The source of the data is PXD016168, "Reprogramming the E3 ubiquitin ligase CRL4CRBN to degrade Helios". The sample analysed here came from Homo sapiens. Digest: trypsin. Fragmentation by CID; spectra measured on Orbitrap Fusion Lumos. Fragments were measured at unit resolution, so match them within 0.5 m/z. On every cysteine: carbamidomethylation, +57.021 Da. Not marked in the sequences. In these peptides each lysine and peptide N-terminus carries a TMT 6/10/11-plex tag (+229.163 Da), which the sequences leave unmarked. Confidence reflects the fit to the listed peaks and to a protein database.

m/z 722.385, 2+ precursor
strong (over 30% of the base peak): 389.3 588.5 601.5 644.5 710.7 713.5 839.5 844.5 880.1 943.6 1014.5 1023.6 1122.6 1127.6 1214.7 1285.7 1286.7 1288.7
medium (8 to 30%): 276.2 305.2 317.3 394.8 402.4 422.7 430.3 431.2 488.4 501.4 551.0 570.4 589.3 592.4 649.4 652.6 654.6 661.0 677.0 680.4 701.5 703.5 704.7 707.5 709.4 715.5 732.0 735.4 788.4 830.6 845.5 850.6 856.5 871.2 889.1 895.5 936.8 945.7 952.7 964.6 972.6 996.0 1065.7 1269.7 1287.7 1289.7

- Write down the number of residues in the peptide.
  A total of 11 residues.

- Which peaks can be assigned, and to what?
  y6 (709.4); y7 +F (856.5); y8 +S (943.6); y9 +A (1014.5); y10 +L (1127.6); b1 +S (317.3); b2 +L (430.3); b3 +A (501.4); b4 +S (588.5); b5 +F (735.4); b6 +C (895.5); b7 +G (952.7); b8 +A (1023.6); b9 +V (1122.6); b10 +F (1269.7); b4-H2O (570.4); a2 (402.4); precursor-H2O 2+ (713.5); b4 M+1 (589.3)

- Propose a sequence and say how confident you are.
  SLASFCGAVFR
How sure: near certain

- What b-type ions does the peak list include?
  b1, b2, b3, b4, b5, b6, b7, b8, b9 and b10.

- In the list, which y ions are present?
  y6, y7, y8, y9 and y10.

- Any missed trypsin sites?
  Missed sites: 0.

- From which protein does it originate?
  THO complex subunit 2 (THOC2, Q8NI27), residues 641 to 651.